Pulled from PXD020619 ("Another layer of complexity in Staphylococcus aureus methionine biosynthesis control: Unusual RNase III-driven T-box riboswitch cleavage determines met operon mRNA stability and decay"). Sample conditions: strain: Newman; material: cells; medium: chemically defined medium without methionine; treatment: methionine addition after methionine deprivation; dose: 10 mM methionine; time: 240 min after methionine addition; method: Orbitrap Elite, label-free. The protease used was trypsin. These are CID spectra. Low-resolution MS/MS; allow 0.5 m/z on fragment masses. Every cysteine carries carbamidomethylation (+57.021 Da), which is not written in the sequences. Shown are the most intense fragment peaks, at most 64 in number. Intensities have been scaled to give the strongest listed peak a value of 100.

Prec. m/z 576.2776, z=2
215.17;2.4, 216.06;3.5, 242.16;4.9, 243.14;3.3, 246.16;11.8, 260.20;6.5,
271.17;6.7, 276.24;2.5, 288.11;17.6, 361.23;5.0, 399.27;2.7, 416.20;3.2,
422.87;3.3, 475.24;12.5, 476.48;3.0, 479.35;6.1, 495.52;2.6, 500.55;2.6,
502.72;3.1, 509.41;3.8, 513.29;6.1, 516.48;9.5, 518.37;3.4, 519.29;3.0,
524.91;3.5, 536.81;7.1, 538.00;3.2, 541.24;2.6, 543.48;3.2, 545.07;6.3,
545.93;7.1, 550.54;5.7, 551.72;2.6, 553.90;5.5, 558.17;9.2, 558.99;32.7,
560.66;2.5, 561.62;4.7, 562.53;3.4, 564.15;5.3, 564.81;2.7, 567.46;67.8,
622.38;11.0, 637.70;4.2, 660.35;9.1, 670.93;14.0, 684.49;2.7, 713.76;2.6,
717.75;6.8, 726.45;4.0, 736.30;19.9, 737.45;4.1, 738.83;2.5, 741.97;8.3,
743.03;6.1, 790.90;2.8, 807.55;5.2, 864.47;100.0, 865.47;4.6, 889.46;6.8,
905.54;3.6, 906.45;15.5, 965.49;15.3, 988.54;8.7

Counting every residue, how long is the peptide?
It has 10 residues.

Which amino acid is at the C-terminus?
Lysine [K].

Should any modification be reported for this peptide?
Negative.

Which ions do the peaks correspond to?
246.16	y2
361.23	y3
475.24	y4
622.38	y5
736.30	y6
864.47	y8
965.49	y9
288.11	b2
416.20	b4
906.45	b8
513.29	b5-17
660.35	b6-17
988.54	b9-17
260.20	a2
567.46	p-18(2+)
737.45	y6+i
865.47	y8+i

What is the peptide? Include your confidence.
WTGANFNDVK
Certainty: secure, 99%
Next best: none